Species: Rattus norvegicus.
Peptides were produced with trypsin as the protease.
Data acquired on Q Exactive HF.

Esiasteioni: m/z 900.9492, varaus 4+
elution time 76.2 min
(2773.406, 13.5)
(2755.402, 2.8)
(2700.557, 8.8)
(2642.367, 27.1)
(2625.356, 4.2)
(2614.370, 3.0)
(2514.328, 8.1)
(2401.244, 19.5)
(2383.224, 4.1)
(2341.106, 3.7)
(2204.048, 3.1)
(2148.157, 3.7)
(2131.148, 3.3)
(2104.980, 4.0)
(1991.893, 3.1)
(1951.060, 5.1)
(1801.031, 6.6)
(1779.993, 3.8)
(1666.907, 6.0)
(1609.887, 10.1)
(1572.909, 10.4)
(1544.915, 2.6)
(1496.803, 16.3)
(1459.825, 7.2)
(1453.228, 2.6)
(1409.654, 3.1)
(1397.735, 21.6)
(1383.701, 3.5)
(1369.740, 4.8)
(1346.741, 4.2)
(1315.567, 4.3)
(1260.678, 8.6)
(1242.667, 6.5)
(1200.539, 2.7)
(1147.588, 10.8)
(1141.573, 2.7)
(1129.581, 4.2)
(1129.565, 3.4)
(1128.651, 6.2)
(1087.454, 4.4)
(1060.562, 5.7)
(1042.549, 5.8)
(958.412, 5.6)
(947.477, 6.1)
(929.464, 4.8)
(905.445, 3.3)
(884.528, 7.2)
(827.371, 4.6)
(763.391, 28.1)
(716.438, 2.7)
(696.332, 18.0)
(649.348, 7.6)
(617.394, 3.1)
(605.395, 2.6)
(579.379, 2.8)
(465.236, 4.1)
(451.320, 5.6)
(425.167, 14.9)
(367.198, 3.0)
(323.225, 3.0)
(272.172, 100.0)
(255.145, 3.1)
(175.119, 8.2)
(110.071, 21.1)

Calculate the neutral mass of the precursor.
By the relation M = (m/z − 1.00728) × 4, M is 3599.768 Da.

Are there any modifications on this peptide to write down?
Affirmative: a TMTpro tag on the N-terminus.

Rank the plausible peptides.
[TMTpro]-AGSENPSISLHVIGLNGPTHDLEMMPPDDPR (0.99)

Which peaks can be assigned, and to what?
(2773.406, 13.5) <?>
(2755.402, 2.8) <?>
(2700.557, 8.8) <?>
(2642.367, 27.1) <?>
(2625.356, 4.2) <b23-H2O>
(2614.370, 3.0) <?>
(2514.328, 8.1) <b22>
(2401.244, 19.5) <b21>
(2383.224, 4.1) <b21-H2O>
(2341.106, 3.7) <y21>
(2204.048, 3.1) <y20>
(2148.157, 3.7) <?>
(2131.148, 3.3) <b19-H2O>
(2104.980, 4.0) <y19>
(1991.893, 3.1) <y18>
(1951.060, 5.1) <b17>
(1801.031, 6.6) <?>
(1779.993, 3.8) <b15>
(1666.907, 6.0) <b14>
(1609.887, 10.1) <b13>
(1572.909, 10.4) <?>
(1544.915, 2.6) <?>
(1496.803, 16.3) <b12>
(1459.825, 7.2) <?>
(1453.228, 2.6) <b25^2+>
(1409.654, 3.1) <?>
(1397.735, 21.6) <b11>
(1383.701, 3.5) <?>
(1369.740, 4.8) <a11>
(1346.741, 4.2) <?>
(1315.567, 4.3) <y11>
(1260.678, 8.6) <b10>
(1242.667, 6.5) <b10-H2O>
(1200.539, 2.7) <y10>
(1147.588, 10.8) <b9>
(1141.573, 2.7) <?>
(1129.581, 4.2) <b9-H2O>
(1129.565, 3.4) <?>
(1128.651, 6.2) <?>
(1087.454, 4.4) <y9>
(1060.562, 5.7) <b8>
(1042.549, 5.8) <b8-H2O>
(958.412, 5.6) <y8>
(947.477, 6.1) <b7>
(929.464, 4.8) <b7-H2O>
(905.445, 3.3) <?>
(884.528, 7.2) <?>
(827.371, 4.6) <y7>
(763.391, 28.1) <b5>
(716.438, 2.7) <?>
(696.332, 18.0) <y6>
(649.348, 7.6) <b4>
(617.394, 3.1) <?>
(605.395, 2.6) <?>
(579.379, 2.8) <?>
(465.236, 4.1) <?>
(451.320, 5.6) <?>
(425.167, 14.9) <int(PPDD)>
(367.198, 3.0) <?>
(323.225, 3.0) <?>
(272.172, 100.0) <y2>
(255.145, 3.1) <y2-NH3>
(175.119, 8.2) <y1>
(110.071, 21.1) <imm H>

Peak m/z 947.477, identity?
The peak at m/z 947.477 is b7: the first 7 residues (AGSENPS), charge 1+.